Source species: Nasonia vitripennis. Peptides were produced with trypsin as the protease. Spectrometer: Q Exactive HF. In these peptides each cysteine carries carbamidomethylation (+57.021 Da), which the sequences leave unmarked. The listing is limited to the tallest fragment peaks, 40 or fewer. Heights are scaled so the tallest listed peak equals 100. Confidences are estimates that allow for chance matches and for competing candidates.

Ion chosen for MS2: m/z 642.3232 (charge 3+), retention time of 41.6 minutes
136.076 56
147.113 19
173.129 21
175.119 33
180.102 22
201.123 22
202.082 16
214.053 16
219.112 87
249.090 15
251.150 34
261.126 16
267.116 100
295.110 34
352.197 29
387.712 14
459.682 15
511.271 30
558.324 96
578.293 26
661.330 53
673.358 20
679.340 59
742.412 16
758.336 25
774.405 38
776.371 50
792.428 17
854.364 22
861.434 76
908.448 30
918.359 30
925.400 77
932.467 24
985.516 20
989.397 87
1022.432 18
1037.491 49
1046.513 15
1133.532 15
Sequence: HLTPETISNASTDPNSLK
ID confidence: firm, 99%
PTMs: none
Formula: C81H133N23O31
Error: -3.1 ppm
From protein: T-complex protein 11-like protein 1 (A0A7M7LQU4)
Residues: 272-289
Organism: Nasonia vitripennis
Residues the ladder does not order: H1-L2, P4-E5, P14-L17
Interpreted peaks: y1 (147.11), y5 (558.32), y6 (673.36), y7 (774.41), y8 (861.43), y9 (932.47), y10 (1046.51), y11 (1133.53), b2 (251.15), b3 (352.20), b5 (578.29), b6 (679.34), b7 (792.43), b6-H2O (661.33), b7-H2O²⁺ (387.71)